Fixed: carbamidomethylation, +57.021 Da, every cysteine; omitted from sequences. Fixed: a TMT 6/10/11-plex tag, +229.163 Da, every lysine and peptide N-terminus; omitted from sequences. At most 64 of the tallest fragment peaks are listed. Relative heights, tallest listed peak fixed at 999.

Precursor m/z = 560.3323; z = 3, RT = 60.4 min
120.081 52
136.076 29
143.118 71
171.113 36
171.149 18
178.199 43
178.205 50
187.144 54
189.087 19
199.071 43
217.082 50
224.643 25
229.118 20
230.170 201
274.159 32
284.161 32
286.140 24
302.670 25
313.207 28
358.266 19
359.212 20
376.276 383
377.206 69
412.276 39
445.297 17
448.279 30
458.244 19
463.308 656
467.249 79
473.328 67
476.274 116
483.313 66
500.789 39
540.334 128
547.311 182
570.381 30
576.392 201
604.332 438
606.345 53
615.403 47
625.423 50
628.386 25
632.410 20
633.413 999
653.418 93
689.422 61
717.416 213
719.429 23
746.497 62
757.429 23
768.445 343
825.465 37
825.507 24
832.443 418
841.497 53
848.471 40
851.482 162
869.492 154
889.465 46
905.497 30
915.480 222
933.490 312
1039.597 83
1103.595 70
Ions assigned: 376.276 y1 | 463.308 y2 | 576.392 y3 | 633.413 y4 | 746.497 y5 | 377.206 b1 | 476.274 b2 | 547.311 b3 | 604.332 b4 | 717.416 b5 | 832.443 b6 | 933.490 b7 | 1103.595 b9 | 358.266 y1-H2O | 445.297 y2-H2O | 615.403 y4-H2O | 412.276 b2-CH4SO | 483.313 b3-CH4SO | 540.334 b4-CH4SO | 653.418 b5-CH4SO | 768.445 b6-CH4SO | 869.492 b7-CH4SO | 915.480 b7-H2O | 1039.597 b9-CH4SO | 448.279 a2 | 689.422 a5 | 905.497 a7 | 143.118 VA-CO internal | 171.113 VA internal | 189.087 DT-CO internal | 199.071 DT-H2O internal | 217.082 DT internal | 229.118 LD internal | 286.140 GLD internal | 230.170 intact tag
Assignment: M[Oxidation]VAGLDTIGLSK
Assignment confidence: 99%
Mods: oxidation on M1 | Formula: C68[13C]8H133N15[15N]2O22S | Explained intensity: 83% | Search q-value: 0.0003 | Taxon: Mus musculus
Looks chimeric with: VYNIEFNPPK (3+, m/z 560.32): 473.328 y2 | 570.381 y3 | 606.345 b3 | 719.429 b4 | 848.471 b5

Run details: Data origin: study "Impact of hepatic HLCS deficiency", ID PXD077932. The sample is from Mus musculus. Experimental condition: run type: fraction series; material: liver; genotype: Hlcs floxed; time: 24 h fasted; tmt mix: eGFP-injected control and iCre-injected Hlcs liver knockout; fraction: 9. Peptides were produced with trypsin as the protease. Tandem mass spectra were obtained on Orbitrap Fusion Lumos by means of HCD fragmentation.